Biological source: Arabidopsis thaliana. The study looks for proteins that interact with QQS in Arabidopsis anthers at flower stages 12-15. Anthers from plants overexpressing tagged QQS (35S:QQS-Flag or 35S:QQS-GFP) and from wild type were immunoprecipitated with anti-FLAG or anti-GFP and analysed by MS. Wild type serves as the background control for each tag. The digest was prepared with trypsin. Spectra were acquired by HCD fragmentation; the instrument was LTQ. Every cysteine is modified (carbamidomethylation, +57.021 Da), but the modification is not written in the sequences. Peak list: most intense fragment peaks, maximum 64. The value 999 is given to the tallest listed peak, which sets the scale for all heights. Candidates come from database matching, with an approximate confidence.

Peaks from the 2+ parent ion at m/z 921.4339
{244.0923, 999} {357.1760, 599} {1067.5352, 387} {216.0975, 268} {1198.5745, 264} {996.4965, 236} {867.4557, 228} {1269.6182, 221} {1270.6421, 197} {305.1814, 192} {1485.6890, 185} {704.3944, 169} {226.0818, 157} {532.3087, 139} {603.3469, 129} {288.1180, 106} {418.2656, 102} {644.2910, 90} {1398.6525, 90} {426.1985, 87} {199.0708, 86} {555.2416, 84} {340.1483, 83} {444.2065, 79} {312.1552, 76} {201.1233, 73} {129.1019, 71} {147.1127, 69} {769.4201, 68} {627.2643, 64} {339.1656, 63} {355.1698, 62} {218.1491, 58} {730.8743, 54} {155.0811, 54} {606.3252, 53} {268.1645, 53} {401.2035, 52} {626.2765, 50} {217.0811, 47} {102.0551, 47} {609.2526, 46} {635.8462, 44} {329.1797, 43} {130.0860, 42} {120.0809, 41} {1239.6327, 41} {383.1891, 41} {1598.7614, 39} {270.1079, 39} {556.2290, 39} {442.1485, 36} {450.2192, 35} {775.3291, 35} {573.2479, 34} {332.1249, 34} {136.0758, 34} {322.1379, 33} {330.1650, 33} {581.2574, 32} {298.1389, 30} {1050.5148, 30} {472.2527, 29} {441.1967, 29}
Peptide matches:
- NELSEAMAEYTANLSAK (99%)
Modified residues: none; Chemical formula: C77H124N20O30S; Error: +1.1 ppm; Bond coverage: 15 of 16; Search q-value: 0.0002; Observed mass: 1840.853 Da
Identified fragments: imm(E) = 102.06; y1-H2O = 129.10; y1-NH3 = 130.09; imm(Y) = 136.08; y1 = 147.11; int(SE-H2O) = 199.07; y2-NH3 = 201.12; a2 = 216.10; int(SE) = 217.08; y2 = 218.15; b2-H2O = 226.08; b2 = 244.09; int(SEA-H2O) = 270.11; int(SEA) = 288.12; y3 = 305.18; int(ELS-H2O) = 312.16; a3 = 329.18; int(ELS) = 330.17; int(EAM) = 332.12; b3-H2O = 339.17; b3-NH3 = 340.15; b3 = 357.18; int(LSEA) = 401.20; y4 = 418.27; b4-H2O = 426.20; b4 = 444.21; y5 = 532.31; b5-H2O = 555.24; b5-NH3 = 556.23; b5 = 573.25; y6 = 603.35; b6-H2O = 626.28; b6-NH3 = 627.26; b6 = 644.29; y7 = 704.39; b7 = 775.33; y8 = 867.46; y9 = 996.50; y10-NH3 = 1050.51; y10 = 1067.54; y11 = 1198.57; y12 = 1269.62; y13 = 1398.65; y14 = 1485.69; y15 = 1598.76